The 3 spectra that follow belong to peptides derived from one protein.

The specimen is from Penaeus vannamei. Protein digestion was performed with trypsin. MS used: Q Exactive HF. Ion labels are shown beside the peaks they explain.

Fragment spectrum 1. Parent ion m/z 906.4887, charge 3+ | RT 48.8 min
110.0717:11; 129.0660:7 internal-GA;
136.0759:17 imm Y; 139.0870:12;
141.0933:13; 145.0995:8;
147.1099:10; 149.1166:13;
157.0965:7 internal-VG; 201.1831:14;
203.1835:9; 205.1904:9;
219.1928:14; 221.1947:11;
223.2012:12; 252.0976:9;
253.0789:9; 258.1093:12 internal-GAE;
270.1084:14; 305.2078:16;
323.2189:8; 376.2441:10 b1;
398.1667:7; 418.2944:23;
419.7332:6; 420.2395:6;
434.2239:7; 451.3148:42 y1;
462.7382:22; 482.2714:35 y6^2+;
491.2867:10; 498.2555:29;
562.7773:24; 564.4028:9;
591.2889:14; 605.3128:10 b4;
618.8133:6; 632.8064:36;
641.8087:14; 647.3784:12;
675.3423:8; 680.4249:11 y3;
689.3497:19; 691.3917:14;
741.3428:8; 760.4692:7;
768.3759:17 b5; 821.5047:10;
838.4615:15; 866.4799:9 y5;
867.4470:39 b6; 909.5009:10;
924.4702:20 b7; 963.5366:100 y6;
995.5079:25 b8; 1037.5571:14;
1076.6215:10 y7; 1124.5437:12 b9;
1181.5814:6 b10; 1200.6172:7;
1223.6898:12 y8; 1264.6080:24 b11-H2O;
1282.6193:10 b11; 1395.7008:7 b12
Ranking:
1. [+304.2054]-AGGDYVGAEGTLVFLPGETQK[+304.2054], probability 99%

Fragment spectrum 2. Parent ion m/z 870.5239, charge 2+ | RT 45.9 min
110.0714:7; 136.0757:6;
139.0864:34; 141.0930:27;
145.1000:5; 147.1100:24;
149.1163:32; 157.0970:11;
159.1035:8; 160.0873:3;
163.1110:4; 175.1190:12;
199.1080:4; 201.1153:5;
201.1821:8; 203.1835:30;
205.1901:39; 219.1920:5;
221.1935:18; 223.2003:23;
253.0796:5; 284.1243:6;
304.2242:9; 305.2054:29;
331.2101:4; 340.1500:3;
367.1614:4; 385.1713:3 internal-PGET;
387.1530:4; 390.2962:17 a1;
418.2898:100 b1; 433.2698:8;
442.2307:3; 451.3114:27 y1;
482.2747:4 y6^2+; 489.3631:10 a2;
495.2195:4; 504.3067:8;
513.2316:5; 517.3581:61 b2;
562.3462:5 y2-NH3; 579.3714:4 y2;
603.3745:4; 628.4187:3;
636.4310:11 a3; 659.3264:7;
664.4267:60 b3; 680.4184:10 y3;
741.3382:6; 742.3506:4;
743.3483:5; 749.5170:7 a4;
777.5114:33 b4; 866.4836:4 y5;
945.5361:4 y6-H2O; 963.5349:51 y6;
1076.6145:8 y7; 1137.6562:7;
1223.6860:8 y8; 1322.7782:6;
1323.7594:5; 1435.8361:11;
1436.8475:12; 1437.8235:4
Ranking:
1. [+304.2054]-LVFLPGETQK[+304.2054], probability 99%

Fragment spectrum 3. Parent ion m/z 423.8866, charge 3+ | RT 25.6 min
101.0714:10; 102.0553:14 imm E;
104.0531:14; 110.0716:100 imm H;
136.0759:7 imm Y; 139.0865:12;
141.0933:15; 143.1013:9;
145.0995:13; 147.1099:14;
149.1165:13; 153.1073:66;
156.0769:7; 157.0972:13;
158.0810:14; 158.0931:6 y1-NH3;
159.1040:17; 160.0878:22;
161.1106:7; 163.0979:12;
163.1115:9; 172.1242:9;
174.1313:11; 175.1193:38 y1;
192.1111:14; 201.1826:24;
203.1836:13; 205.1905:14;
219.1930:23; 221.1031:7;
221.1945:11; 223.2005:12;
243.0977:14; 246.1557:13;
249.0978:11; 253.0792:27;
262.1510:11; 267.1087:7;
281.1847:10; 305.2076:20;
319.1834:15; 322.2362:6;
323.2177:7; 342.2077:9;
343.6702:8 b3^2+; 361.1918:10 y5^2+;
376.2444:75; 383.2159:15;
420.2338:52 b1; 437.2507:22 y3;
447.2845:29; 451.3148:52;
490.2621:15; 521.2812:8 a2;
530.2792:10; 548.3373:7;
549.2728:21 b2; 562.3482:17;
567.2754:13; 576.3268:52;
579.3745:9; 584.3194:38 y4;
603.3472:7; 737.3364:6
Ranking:
1. [+304.2054]-DEHFYVR, probability 95%

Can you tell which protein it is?
Calx-beta domain-containing protein (C7M84_009545, A0A3R7PHL7).

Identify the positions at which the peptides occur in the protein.
AGGDYVGAEGTLVFLPGETQK (383-403), LVFLPGETQK (394-403), DEHFYVR (418-424).

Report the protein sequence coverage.
28 of 674 residues, which is 4%.